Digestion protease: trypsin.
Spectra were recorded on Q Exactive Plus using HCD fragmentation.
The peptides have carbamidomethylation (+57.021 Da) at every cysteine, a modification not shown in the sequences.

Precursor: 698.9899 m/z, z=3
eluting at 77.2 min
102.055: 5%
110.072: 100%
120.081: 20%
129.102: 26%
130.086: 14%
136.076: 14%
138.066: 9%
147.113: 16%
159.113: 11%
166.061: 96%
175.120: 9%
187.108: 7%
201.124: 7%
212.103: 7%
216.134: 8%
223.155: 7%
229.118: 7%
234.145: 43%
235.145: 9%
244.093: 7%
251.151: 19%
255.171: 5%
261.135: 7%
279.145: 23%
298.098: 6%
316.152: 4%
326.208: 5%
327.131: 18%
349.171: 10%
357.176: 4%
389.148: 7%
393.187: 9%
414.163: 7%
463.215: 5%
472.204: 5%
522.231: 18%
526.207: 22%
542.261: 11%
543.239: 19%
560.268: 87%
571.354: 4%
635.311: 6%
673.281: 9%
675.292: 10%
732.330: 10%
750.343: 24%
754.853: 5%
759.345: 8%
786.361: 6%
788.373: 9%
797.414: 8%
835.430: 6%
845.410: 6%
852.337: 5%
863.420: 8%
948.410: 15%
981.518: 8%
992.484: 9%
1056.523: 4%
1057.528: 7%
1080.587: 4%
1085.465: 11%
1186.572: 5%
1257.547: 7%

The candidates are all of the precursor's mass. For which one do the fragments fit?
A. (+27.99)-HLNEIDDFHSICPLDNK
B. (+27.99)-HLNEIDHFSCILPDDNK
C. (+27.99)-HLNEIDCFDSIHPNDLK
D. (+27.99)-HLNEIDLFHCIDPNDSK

D, (+27.99)-HLNEIDLFHCIDPNDSK.

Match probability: 90%
Labelled peaks:
147.113  y(1)
234.145  y(2)
349.171  y(3)
463.215  y(4)
560.268  y(5)
675.292  y(6)
788.373  y(7)
948.410  y(8)
1085.465  y(9)
543.239  y(9)^2+
166.061  b(1)
279.145  b(2)
393.187  b(3)
522.231  b(4)
635.311  b(5)
750.343  b(6)
863.420  b(7)
129.102  y(1)-H2O
130.086  y(1)-NH3
216.134  y(2)-H2O
542.261  y(5)-H2O
261.135  b(2)-H2O
732.330  b(6)-H2O
845.410  b(7)-H2O
992.484  b(8)-H2O
759.345  b(12)-H2O^2+
138.066  a(1)
251.151  a(2)
835.430  a(7)
201.124  ID-CO internal
212.103  PN internal
229.118  ID internal
244.093  NE internal
298.098  HC internal
327.131  DPN internal
357.176  LNE internal
389.148  CID internal
414.163  PNDS internal
472.204  NEID internal
526.207  HCID internal
102.055  immonium E
110.072  immonium H
120.081  immonium F